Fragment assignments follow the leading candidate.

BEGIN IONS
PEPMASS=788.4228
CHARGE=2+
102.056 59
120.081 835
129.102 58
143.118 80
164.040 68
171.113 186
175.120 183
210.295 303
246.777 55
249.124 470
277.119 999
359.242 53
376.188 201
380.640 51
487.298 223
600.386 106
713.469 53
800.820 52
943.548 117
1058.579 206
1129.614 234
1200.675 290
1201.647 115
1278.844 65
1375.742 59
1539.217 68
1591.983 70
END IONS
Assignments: {"y1": 175.120, "y3": 359.242, "y5": 487.298, "y6": 600.386, "y7": 713.469, "y9": 943.548, "y10": 1058.579, "y11": 1129.614, "y12": 1200.675, "b2": 277.119, "b3": 376.188, "a2": 249.124, "int(VA-CO)": 143.118, "int(VA)": 171.113, "immonium E": 102.056, "immonium F": 120.081}
Top candidate: FEVAADETILGAALR 99%
Mods: none | Elemental formula: C70H114N18O23 | Calculated monoisotopic mass: 1574.8304 Da | Precursor mass error: +0.4 ppm | Explained intensity: 82% | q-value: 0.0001 | From protein: 2-Polyprenylphenol hydroxylase (H16_A3024, Q0K7C2) | Location: 14-28 | Taxon: Cupriavidus necator | Observed mass: 1574.831 Da | Order not fixed by the main ion series: F1-E2, E7-T8, G11-A12, A13-L14

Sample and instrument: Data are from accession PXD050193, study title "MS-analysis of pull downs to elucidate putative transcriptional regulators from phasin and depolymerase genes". Derived from Cupriavidus necator H16. Sample conditions: strain: Re2058/pCB113 (derived from H16); material: promoter pull-down eluate from crude protein extract; medium: mineral salts medium with canola oil and urea; treatment: promoter DNA pull-down. Protease: trypsin. MS used: Q Exactive HF. Note that fragments of known charge are reported as if singly charged.